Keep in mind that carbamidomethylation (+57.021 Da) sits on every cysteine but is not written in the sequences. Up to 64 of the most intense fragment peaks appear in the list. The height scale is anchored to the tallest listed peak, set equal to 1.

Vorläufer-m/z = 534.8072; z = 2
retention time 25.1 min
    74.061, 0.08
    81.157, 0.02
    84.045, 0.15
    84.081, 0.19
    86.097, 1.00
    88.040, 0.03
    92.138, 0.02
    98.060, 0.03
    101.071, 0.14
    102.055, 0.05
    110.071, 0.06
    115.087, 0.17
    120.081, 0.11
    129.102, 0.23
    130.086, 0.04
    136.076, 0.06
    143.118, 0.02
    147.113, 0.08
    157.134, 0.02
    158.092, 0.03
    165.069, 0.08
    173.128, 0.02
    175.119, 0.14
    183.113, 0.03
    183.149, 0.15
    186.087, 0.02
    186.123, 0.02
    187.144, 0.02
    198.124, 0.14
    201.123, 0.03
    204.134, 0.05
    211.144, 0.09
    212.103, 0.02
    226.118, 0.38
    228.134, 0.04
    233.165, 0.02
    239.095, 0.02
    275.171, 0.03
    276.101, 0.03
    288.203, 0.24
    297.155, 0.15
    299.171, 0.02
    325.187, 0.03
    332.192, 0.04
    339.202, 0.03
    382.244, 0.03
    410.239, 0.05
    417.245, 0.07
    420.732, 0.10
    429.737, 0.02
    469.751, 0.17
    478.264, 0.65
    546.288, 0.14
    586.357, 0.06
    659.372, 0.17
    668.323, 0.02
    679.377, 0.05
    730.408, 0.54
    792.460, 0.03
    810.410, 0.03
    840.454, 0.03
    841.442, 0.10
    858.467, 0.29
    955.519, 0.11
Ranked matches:
1. IPQAIEEIR (high, 99%)
PTMs: none | Elemental formula: C47H81N13O15 | Calculated monoisotopic mass: 1067.5975 Da | Bonds covered: 8 of 8 | From protein: Threonine synthase (thrC, C7GDG6) | Taxon: Roseburia intestinalis | Residues whose order the peaks leave open: none
Interpreted peaks:
    74.061, 0.08 (?)
    81.157, 0.02 (?)
    84.045, 0.15 (immonium E-H2O)
    84.081, 0.19 (?)
    86.097, 1.00 (immonium L/I)
    88.040, 0.03 (?)
    92.138, 0.02 (?)
    98.060, 0.03 (?)
    101.071, 0.14 (immonium Q)
    102.055, 0.05 (immonium E)
    110.071, 0.06 (?)
    115.087, 0.17 (?)
    120.081, 0.11 (?)
    129.102, 0.23 (?)
    130.086, 0.04 (?)
    136.076, 0.06 (?)
    143.118, 0.02 (?)
    147.113, 0.08 (?)
    157.134, 0.02 (?)
    158.092, 0.03 (y1-NH3)
    165.069, 0.08 (?)
    173.128, 0.02 (?)
    175.119, 0.14 (y1)
    183.113, 0.03 (?)
    183.149, 0.15 (a2)
    186.087, 0.02 (?)
    186.123, 0.02 (?)
    187.144, 0.02 (?)
    198.124, 0.14 (internal-PQ-CO)
    201.123, 0.03 (?)
    204.134, 0.05 (?)
    211.144, 0.09 (b2)
    212.103, 0.02 (?)
    226.118, 0.38 (internal-PQ)
    228.134, 0.04 (?)
    233.165, 0.02 (?)
    239.095, 0.02 (?)
    275.171, 0.03 (?)
    276.101, 0.03 (?)
    288.203, 0.24 (y2)
    297.155, 0.15 (internal-PQA)
    299.171, 0.02 (?)
    325.187, 0.03 (?)
    332.192, 0.04 (?)
    339.202, 0.03 (b3)
    382.244, 0.03 (a4)
    410.239, 0.05 (b4)
    417.245, 0.07 (y3)
    420.732, 0.10 (y7-H2O²⁺)
    429.737, 0.02 (y7²⁺)
    469.751, 0.17 (y8-NH3²⁺)
    478.264, 0.65 (y8²⁺)
    546.288, 0.14 (y4)
    586.357, 0.06 (?)
    659.372, 0.17 (y5)
    668.323, 0.02 (internal-PQAIEE)
    679.377, 0.05 (?)
    730.408, 0.54 (y6)
    792.460, 0.03 (?)
    810.410, 0.03 (?)
    840.454, 0.03 (y7-H2O)
    841.442, 0.10 (y7-NH3)
    858.467, 0.29 (y7)
    955.519, 0.11 (y8)

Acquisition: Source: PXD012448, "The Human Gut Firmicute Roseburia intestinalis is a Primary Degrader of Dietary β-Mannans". Material from Roseburia intestinalis L1-82 was analysed. Sample conditions: strain: L1-82; genome: PRJNA30005; medium: YCFA with 0.5% glucose; time: mid-exponential phase. The proteins were cleaved with trypsin. The instrument was Q Exactive, and the fragmentation method was HCD.